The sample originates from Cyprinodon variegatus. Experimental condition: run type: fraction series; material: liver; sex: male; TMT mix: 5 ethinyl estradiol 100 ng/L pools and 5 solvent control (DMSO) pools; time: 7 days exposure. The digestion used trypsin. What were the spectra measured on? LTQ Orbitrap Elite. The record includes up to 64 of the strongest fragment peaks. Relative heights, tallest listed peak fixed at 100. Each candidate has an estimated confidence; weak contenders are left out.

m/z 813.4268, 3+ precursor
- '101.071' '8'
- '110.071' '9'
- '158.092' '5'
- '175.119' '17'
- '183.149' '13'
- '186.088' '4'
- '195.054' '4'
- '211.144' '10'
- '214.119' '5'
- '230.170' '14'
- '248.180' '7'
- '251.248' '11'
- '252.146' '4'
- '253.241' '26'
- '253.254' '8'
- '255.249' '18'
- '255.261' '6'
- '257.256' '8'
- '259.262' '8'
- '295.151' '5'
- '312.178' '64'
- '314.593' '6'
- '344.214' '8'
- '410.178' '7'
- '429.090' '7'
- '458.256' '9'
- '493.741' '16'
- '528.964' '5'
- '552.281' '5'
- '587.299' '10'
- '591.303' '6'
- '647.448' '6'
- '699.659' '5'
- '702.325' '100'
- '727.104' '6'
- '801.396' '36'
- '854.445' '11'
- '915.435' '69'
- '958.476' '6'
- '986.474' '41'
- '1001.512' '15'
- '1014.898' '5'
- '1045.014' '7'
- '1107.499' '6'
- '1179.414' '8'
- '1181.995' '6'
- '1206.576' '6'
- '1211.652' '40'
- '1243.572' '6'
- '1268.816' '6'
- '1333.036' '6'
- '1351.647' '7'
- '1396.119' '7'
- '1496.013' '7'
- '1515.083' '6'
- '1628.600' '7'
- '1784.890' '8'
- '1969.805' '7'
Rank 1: (+229.16)-NNEDVNAIQPLFTVNIDHR
Match confidence: 99%
Calculated mass: 2437.2553 Da
Matched intensity: 66%
Cleavages seen: 12 of 18
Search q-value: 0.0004
Precursor neutral mass: 2437.259 Da
Order not fixed by the main ion series: I8-Q9, P10-L11, T13-D17
Annotated peaks: Imm-Q 101.071, Imm-H 110.071, y(1)-NH3 158.092, y(1) 175.119, int. PL-CO 183.149, int. NA 186.088, int. PL 211.144, int. VN 214.119, intact tag 230.170, y(2)-NH3 295.151, y(2) 312.178, b(1) 344.214, y(3)-NH3 410.178, b(2) 458.256, b(3) 587.299, b(4) 702.325, b(5) 801.396, y(7) 854.445, b(6) 915.435, a(7) 958.476, b(7) 986.474, y(8) 1001.512, y(10) 1211.652